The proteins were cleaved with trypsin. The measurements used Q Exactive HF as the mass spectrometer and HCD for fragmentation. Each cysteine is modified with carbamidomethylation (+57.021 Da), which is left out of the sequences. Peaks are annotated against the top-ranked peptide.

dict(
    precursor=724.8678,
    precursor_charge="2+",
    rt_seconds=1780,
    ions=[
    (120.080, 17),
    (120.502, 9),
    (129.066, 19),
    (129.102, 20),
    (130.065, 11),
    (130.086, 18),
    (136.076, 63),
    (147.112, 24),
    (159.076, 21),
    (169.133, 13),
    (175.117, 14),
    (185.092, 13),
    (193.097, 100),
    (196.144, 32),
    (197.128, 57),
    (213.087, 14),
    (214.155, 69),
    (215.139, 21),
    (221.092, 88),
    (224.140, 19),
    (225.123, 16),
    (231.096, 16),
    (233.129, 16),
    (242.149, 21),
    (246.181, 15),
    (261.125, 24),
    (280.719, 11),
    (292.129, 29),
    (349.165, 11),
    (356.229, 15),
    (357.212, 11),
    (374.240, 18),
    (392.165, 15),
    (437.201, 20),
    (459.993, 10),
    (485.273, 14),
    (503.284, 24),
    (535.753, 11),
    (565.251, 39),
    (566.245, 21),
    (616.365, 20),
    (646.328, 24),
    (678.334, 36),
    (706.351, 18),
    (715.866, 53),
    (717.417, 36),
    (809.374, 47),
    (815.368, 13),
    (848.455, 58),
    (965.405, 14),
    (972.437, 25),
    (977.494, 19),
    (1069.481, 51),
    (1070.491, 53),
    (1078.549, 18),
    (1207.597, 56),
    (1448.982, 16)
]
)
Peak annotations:
mz,ion
129.102,y1-H2O
130.086,y1-NH3
147.112,y1
214.155,a2
224.140,b2-H2O
225.123,b2-NH3
242.149,b2
246.181,y2
356.229,y3-H2O
357.212,y3-NH3
374.240,y3
485.273,y4-H2O
503.284,y4
616.365,y5
715.866,parent-H2O^2
717.417,y6
815.368,b7-H2O
848.455,y7
977.494,y8
1078.549,y9
1207.597,y10
Proposed sequence: QIETEMTLEQVK - 99%
Modifications: none; Molecular formula: C61H105N15O23S; Calculated monoisotopic mass: 1447.7228 Da; Bond coverage: 10 of 11; Observed mass: 1447.721 Da